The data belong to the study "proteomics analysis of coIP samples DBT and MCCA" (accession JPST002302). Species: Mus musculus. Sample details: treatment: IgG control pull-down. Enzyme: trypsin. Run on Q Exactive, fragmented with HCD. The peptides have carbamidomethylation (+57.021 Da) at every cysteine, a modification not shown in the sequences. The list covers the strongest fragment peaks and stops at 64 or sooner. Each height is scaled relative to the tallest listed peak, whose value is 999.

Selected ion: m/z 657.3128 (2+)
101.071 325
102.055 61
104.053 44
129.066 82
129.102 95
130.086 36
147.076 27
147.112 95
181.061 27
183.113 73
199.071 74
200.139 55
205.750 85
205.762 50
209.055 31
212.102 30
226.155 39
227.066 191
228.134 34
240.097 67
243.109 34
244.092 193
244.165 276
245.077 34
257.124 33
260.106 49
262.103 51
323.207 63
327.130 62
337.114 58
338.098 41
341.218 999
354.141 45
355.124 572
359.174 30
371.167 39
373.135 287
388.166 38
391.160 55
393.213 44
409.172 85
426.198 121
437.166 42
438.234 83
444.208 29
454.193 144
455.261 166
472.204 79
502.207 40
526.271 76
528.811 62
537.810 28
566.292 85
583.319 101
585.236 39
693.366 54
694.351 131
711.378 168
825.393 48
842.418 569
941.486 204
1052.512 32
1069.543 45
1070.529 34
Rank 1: EDQVMQQNPPK
How sure: 99%
Close rivals: none found
Molecular formula: C54H88N16O20S
Share of listed intensity explained: 80%
Backbone bonds with an ion: 9 of 10
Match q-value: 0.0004
Residues the ladder does not order: E1-D2
Ion assignments: 101.071 [imm(Q)]; 102.055 [a1+]; 104.053 [imm(M)]; 129.102 [y1-H2O+]; 130.086 [y1-NH3+]; 147.112 [y1+]; 200.139 [internal QV-CO]; 212.102 [internal NP]; 226.155 [y2-H2O+]; 227.066 [b2-H2O+]; 228.134 [internal QV]; 243.109 [internal QN]; 244.092 [internal DQ]; 244.165 [y2+]; 245.077 [b2+]; 257.124 [internal QQ]; 260.106 [internal MQ]; 323.207 [y3-H2O+]; 341.218 [y3+]; 355.124 [b3-H2O+]; 359.174 [internal QVM]; 371.167 [internal QQN]; 373.135 [b3+]; 388.166 [internal MQQ]; 438.234 [y4-NH3+]; 444.208 [a4+]; 454.193 [b4-H2O+]; 455.261 [y4+]; 472.204 [b4+]; 502.207 [internal MQQN]; 566.292 [y5-NH3+]; 583.319 [y5+]; 585.236 [b5-H2O+]; 694.351 [y6-NH3+]; 711.378 [y6+]; 825.393 [y7-NH3+]; 842.418 [y7+]; 941.486 [y8+]; 1052.512 [y9-NH3+]; 1069.543 [y9+]